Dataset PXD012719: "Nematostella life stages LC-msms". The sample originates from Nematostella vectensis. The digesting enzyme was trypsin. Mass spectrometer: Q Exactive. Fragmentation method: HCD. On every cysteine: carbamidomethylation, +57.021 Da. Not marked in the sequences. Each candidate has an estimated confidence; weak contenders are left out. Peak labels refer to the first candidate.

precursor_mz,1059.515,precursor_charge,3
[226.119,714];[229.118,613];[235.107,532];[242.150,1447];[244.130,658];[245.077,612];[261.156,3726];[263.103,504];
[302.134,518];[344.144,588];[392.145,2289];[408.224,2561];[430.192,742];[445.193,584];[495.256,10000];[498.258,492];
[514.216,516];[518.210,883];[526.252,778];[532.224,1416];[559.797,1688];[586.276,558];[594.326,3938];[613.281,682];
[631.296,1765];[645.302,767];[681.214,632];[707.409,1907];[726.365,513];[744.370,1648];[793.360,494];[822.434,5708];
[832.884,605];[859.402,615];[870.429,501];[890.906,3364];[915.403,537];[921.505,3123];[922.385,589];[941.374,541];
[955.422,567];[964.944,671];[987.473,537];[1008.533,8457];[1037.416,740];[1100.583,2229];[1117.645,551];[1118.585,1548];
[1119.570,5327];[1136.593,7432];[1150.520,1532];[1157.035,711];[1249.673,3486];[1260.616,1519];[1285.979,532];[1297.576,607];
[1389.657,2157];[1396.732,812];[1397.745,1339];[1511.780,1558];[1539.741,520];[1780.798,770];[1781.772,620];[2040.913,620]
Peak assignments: 261.156 = y2; 408.224 = y3; 495.256 = y4; 594.326 = y5; 707.409 = y6; 822.434 = y7; 921.505 = y8; 1008.533 = y9; 1136.593 = y10; 1249.673 = y11; 1396.732 = y12; 1511.780 = y13; 518.210 = b5; 631.296 = b6; 744.370 = b7; 859.402 = b8; 1100.583 = b10; 1260.616 = b11; 1389.657 = b12; 1780.798 = b15; 890.906 = b15^2; 244.130 = y2-NH3; 1118.585 = y10-H2O; 1119.570 = y10-NH3; 559.797 = y10-H2O^2; 613.281 = b6-H2O; 726.365 = b7-H2O; 955.422 = b16-H2O^2; 229.118 = int(DL); 235.107 = int(SF); 242.150 = int(IQ); 245.077 = int(ED); 263.103 = int(DF); 302.134 = int(SVD); 344.144 = int(DDL); 392.145 = int(FED); 430.192 = int(QSVD); 445.193 = int(TDDL); 1397.745 = y12 M+1
Sequence: VSTDDLIDKLCEFEDFIQSVDIVSFNK (prob. 99%)
Modifications: only the fixed ones; Formula: C141H218N32O49S; Bonds covered: 19 of 26; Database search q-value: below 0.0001; Protein match: Elongation factor 1-delta (NEMVEDRAFT_v1g219557, A7SYL3); Protein positions: 237-263; Organism: Nematostella vectensis; Order not fixed by the main ion series: V1-D5, K9-L10, F13-E14, N26-K27